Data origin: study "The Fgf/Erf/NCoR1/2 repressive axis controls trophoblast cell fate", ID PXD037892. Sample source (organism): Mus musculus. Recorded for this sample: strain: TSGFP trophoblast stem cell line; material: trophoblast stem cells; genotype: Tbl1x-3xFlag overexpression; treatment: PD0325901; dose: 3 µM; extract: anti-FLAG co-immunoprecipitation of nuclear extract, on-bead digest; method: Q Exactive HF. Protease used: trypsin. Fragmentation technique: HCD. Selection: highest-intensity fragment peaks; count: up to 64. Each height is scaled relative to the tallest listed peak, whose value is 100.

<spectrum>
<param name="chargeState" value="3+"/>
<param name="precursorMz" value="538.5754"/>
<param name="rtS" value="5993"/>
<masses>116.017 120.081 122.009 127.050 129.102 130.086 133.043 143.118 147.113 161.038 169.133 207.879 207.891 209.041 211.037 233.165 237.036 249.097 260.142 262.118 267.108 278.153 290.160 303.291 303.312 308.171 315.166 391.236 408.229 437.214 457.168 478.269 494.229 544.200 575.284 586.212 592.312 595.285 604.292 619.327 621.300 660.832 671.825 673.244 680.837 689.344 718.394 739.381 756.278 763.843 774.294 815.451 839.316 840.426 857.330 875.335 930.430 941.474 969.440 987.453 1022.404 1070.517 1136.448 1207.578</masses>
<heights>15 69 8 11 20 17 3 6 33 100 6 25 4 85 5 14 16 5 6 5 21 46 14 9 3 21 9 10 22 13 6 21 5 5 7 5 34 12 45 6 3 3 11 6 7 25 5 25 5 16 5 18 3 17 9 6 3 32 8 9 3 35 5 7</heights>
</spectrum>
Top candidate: SC[+45.9877]GIHETTFNSIMK (0.99)
Modified residues: methylthio (MMTS) blocking on C2
Chemical formula: C67H108N18O22S3
Monoisotopic mass: 1612.7048 Da
Precursor mass error: -0.2 ppm
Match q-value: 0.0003
Neutral mass: 1612.704 Da
Specificity: one end was not made by the enzyme
What each peak is:
147.113: y1
278.153: y2
391.236: y3
478.269: y4
592.312: y5
739.381: y6
840.426: y7
941.474: y8
1070.517: y9
1207.578: y10
604.292: y10^2+
660.832: y11^2+
689.344: y12^2+
763.843: y13^2+
237.036: b2
544.200: b5
673.244: b6
774.294: b7
875.335: b8
1022.404: b9
1136.448: b10
129.102: y1-H2O
130.086: y1-NH3
260.142: y2-H2O
575.284: y5-NH3
595.285: y10-H2O^2+
680.837: y12-NH3^2+
756.278: b7-H2O
857.330: b8-H2O
209.041: a2
249.097: internal-HE-H2O
262.118: internal-FN
267.108: internal-HE
308.171: internal-GIH
315.166: internal-NSI
437.214: internal-GIHE
457.168: internal-C[+45.9877]GIH
120.081: imm F